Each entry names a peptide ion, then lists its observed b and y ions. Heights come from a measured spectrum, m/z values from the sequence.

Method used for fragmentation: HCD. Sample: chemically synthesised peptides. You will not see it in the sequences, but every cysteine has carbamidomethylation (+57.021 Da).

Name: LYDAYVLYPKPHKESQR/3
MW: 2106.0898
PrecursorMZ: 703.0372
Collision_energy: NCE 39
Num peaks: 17
175.1190 742 y1
277.1547 245 b2
390.2096 125 y3
392.1816 287 b3
392.7067 175 y6^2+
441.2330 497 y7^2+
505.2805 130 y8^2+
519.2521 146 y4
553.8069 191 y9^2+
635.3386 170 y10^2+
647.3471 240 y5
784.4060 145 y6
881.4588 999 y7
1009.5538 132 y8
1106.6066 963 y9
1269.6698 209 y10
1382.7539 99 y11

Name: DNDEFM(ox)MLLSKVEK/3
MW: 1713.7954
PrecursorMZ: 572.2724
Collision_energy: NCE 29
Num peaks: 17
147.1128 424 y1
230.0771 282 b2
276.1554 126 y2
295.6790 53 y5^2+
345.1041 138 b3
352.2211 84 y6^2+
375.2238 144 y3
474.2834 261 y8^2+
503.3188 48 y4
547.8010 555 y9^2+
590.3508 390 y5
621.3353 916 y10^2+
685.8566 344 y11^2+
703.4349 629 y6
743.3700 999 y12^2+
816.5189 273 y7
947.5594 363 y8

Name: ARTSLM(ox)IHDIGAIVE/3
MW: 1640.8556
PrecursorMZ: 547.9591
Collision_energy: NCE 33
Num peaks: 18
148.0604 382 y1
228.1455 5 b2
247.1288 174 y2
395.2180 6 b7^2+
427.2243 14 y8^2+
463.7475 67 b8^2+
521.2609 370 b9^2+
529.3093 14 b5
577.8030 145 b10^2+
606.3137 641 b11^2+
641.8323 999 b12^2+
676.3447 21 b6
698.3743 113 b13^2+
747.9085 15 b14^2+
789.4287 35 b7
926.4877 19 b8
1041.5146 10 b9
1282.6572 13 b12

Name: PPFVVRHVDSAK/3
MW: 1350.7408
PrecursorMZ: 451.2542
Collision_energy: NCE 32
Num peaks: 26
147.1128 330 y1
195.1128 34 b2
218.1499 78 y2
305.1819 304 y3
328.6718 13 y6^2+
342.1812 18 b3
348.7132 12 b6^2+
406.7223 7 y7^2+
417.2427 29 b7^2+
420.2089 106 y4
441.2496 9 b4
456.2565 59 y8^2+
466.7769 20 b8^2+
505.7907 236 y9^2+
519.2773 225 y5
524.2903 163 b9^2+
567.8063 128 b10^2+
579.3250 494 y10^2+
603.3250 51 b11^2+
627.8513 999 y11^2+
656.3362 56 y6
696.4191 8 b6
812.4373 36 y7
911.5057 71 y8
1010.5742 97 y9
1157.6426 48 y10

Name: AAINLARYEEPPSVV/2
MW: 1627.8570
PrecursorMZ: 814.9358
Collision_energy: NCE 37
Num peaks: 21
118.0863 28 y1
143.0815 68 b2
217.1547 132 y2
256.1656 111 b3
304.1867 18 y3
370.2085 149 b4
401.2395 198 y4
483.2926 70 b5
498.2922 772 y5
554.3297 33 b6
663.3461 27 b12^2+
710.4308 133 b7
873.4941 61 b8
1002.5367 435 b9
1075.5419 28 y9
1131.5793 999 b10
1146.5790 81 y10
1228.6321 73 b11
1259.6631 25 y11
1373.7059 43 y12
1412.7168 46 b13

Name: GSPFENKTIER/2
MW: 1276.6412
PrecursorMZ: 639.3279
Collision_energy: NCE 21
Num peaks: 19
145.0608 14 b2
175.1190 45 y1
242.1135 10 b3
304.1616 17 y2
389.1819 12 b4
417.2456 11 y3
445.2405 12 y7^2+
518.2933 45 y4
518.7747 9 y8^2+
567.3011 999 y9^2+
610.8171 45 y10^2+
632.2675 8 b6
646.3882 22 y5
760.4312 57 y6
861.4101 8 b8
889.4738 40 y7
1036.5422 28 y8
1103.5367 25 b10
1133.5950 20 y9

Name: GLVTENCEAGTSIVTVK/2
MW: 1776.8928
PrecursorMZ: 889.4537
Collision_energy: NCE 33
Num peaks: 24
147.1128 387 y1
171.1128 517 b2
246.1812 286 y2
270.1812 462 b3
347.2289 929 y3
371.2289 320 b4
446.2973 702 y4
500.2715 100 b5
559.3813 174 y5
582.8001 37 y11^2+
614.3144 77 b6
639.8215 39 y12^2+
646.4134 347 y6
747.4611 193 y7
754.8667 21 y14^2+
774.3451 73 b7
804.4825 999 y8
875.5197 997 y9
974.4247 19 b9
1004.5623 686 y10
1164.5929 570 y11
1278.6359 639 y12
1407.6785 240 y13
1508.7261 255 y14

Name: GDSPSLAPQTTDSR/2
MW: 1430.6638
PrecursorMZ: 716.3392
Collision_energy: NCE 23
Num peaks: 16
175.1190 48 y1
260.0877 27 b3
262.1510 46 y2
438.2145 30 y8^2+
478.2256 35 y4
557.2566 102 b6
579.2733 32 y5
586.7990 527 y11^2+
628.2937 363 b7
630.3149 143 y12^2+
707.3318 375 y6
804.3846 999 y7
875.4218 356 y8
988.5058 99 y9
1075.5378 45 y10
1172.5906 31 y11

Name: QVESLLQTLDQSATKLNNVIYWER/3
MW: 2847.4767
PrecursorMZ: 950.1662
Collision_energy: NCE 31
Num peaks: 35
175.1190 307 y1
228.1343 531 b2
304.1616 142 y2
357.1768 274 b3
444.2089 157 b4
490.2408 302 y3
557.2930 132 b5
653.3042 527 y4
667.8644 102 y10^2+
670.3770 75 b6
718.3882 98 y11^2+
753.9068 108 y12^2+
766.3882 457 y5
797.4229 133 y13^2+
798.4356 92 b7
861.4521 325 y14^2+
865.4567 163 y6
899.4833 48 b8
918.9656 509 y15^2+
975.5076 485 y16^2+
979.4996 242 y7
1026.0315 909 y17^2+
1090.0608 792 y18^2+
1093.5425 496 y8
1146.6028 999 y19^2+
1203.1448 185 y20^2+
1206.6266 478 y9
1246.6608 420 y21^2+
1311.1821 698 y22^2+
1334.7216 184 y10
1435.7692 204 y11
1506.8064 146 y12
1593.8384 153 y13
1721.8970 53 y14
1836.9238 53 y15

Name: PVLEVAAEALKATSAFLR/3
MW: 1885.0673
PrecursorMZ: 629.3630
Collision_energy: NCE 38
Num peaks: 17
175.1190 575 y1
197.1284 970 b2
310.2125 235 b3
439.2551 242 b4
593.3406 174 y5
639.3643 200 y12^2+
674.8828 313 y13^2+
694.3882 504 y6
724.4170 295 y14^2+
765.4254 999 y7
845.4803 380 y16^2+
893.5203 709 y8
1006.6044 417 y9
1077.6415 398 y10
1206.6841 205 y11
1277.7212 325 y12
1348.7583 317 y13